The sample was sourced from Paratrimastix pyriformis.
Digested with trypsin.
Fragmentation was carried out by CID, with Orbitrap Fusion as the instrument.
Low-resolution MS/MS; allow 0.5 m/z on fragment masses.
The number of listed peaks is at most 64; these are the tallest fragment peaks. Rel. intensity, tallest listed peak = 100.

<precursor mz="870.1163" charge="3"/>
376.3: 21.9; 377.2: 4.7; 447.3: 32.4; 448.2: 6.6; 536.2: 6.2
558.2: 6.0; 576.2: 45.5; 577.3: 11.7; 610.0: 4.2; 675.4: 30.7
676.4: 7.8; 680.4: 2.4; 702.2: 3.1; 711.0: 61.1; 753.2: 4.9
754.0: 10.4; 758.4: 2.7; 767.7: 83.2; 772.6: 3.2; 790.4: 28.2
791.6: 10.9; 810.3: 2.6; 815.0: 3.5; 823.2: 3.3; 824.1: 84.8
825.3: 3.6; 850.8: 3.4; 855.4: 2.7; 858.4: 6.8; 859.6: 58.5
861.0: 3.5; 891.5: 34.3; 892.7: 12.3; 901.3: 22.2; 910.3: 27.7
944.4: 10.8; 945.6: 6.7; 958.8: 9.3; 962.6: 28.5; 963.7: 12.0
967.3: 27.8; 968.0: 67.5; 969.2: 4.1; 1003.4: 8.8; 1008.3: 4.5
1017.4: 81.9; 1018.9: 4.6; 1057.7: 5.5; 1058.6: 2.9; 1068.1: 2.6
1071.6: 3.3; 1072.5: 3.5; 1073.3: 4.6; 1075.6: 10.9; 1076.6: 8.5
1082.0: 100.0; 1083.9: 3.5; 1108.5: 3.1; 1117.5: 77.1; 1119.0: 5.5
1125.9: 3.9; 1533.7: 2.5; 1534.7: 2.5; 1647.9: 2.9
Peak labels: 376.3: y1 +K[TMT6plex] | 447.3: y2 +A | 576.2: y3 +E | 675.4: y4 +V | 790.4: y5 +D | 891.5: y6 +T | 962.6: y7 +A | 1075.6: y8 +L | 855.4: b5 | 1071.6: b7 +TD | 536.2: b7^2+ | 610.0: b8^2+ +F | 711.0: b10^2+ +SD | 1533.7: b11 +I | 767.7: b11^2+ | 824.1: b12^2+ +L | 859.6: b13^2+ +A | 910.3: b14^2+ +T | 967.3: b15^2+ +D | 1017.4: b16^2+ +V | 1082.0: b17^2+ +E | 1117.5: b18^2+ +A | 944.4: y7-H2O | 1057.7: y8-H2O | 758.4: b11-H2O^2+ | 815.0: b12-H2O^2+ | 1072.5: b17-H2O^2+ | 901.3: b14-H2O^2+ or b14-NH3^2+ | 958.8: b15-H2O^2+ or b15-NH3^2+ | 377.2: y1 iso1 | 448.2: y2 iso1 | 577.3: y3 iso1 | 676.4: y4 iso1 | 791.6: y5 iso1 | 892.7: y6 iso1 | 963.7: y7 iso1 | 1076.6: y8 iso1 | 1534.7: b11 iso1
Peptide call: [TMT6plex]-HNC[Carbamidomethyl]LTTDFSDILATDVEAK[TMT6plex]
Certainty: firm, 99%
Also possible: none close
Modifications: a TMT 6/10/11-plex tag on the N-terminus, carbamidomethylation on C3 and a TMT 6/10/11-plex tag on K19; Molecular formula: C107[13C]8H184N26[15N]2O38S; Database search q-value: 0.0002; Species: Paratrimastix pyriformis; Observed mass: 2607.327 Da